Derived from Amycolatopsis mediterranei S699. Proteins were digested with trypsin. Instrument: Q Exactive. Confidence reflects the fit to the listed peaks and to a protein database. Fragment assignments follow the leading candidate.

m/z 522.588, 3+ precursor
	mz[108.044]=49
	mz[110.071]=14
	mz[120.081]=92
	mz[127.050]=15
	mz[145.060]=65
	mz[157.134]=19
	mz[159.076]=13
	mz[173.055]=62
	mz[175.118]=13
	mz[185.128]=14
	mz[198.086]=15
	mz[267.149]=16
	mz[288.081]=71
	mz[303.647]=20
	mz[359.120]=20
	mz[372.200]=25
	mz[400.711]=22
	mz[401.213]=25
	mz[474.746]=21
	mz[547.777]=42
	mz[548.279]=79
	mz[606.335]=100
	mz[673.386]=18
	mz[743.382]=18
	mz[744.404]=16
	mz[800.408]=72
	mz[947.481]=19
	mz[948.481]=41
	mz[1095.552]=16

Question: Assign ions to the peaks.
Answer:
| m/z | ion |
|---|---|
| 110.071 | Imm-H |
| 120.081 | Imm-F |
| 145.060 | a2 |
| 157.134 | internal-AI-CO |
| 173.055 | b2 |
| 175.118 | y1 |
| 185.128 | internal-AI |
| 288.081 | b3 |
| 359.120 | b4 |
| 372.200 | y6^2 |
| 400.711 | y7^2 |
| 547.777 | y9^2 |
| 606.335 | y5 |
| 743.382 | y6 |
| 800.408 | y7 |
| 947.481 | y8 |

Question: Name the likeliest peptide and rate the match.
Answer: DGDAIFFGHGFNIR (prob. 99%)

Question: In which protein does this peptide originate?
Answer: Ketol-acid reductoisomerase (NADP(+)) (ilvC, A0A9R0NT84), residues 101 to 114.

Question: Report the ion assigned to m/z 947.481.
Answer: That peak, m/z 947.481, is y8: the last 8 residues (FGHGFNIR), charge 1+.

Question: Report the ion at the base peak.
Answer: Ion y5 is the peak at m/z 606.335: the last 5 residues (GFNIR), charge 1+.